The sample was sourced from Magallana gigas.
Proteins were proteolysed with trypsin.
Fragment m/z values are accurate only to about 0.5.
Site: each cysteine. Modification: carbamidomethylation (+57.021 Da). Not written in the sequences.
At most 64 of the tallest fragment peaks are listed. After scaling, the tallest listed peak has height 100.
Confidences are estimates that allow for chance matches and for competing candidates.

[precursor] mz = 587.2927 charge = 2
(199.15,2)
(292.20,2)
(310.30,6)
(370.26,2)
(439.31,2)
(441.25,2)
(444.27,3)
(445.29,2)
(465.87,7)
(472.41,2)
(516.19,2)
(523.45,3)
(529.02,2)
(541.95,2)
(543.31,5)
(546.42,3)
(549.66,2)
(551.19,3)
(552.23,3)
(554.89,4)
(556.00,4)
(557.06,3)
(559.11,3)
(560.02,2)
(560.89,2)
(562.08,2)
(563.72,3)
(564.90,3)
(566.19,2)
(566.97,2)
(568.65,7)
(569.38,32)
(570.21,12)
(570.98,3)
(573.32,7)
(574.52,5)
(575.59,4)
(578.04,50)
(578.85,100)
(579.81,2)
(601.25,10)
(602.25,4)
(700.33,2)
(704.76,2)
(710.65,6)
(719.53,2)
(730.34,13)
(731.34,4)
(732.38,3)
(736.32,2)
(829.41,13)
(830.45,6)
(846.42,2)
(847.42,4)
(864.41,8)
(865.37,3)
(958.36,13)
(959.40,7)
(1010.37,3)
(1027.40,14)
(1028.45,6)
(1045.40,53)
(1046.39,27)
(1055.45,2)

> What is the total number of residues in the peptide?
9 residues long.

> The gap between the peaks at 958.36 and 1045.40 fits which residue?
The observed gap, 87.04, agrees with the residue mass of serine (S), 87.03.

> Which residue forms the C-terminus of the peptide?
Residue: lysine (K).

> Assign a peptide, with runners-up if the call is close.
KSEVEYQYK 99%

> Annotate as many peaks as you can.
* 199.15 = b2-NH3
* 292.20 = y2-H2O
* 310.30 = y2
* 444.27 = b4
* 573.32 = b5
* 578.04 = precursor-H2O++
* 601.25 = y4
* 602.25 = y4 iso1
* 730.34 = y5
* 731.34 = y5 iso1
* 736.32 = b6
* 829.41 = y6
* 830.45 = y6 iso1
* 846.42 = b7-H2O
* 847.42 = b7-NH3
* 864.41 = b7
* 865.37 = b7 iso1
* 958.36 = y7
* 959.40 = y7 iso1
* 1010.37 = b8-NH3
* 1027.40 = b8
* 1045.40 = y8
* 1046.39 = y8 iso1

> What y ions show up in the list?
y2, y4, y5, y6, y7 and y8.

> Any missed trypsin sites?
Missed cleavage count: 1; located after K1.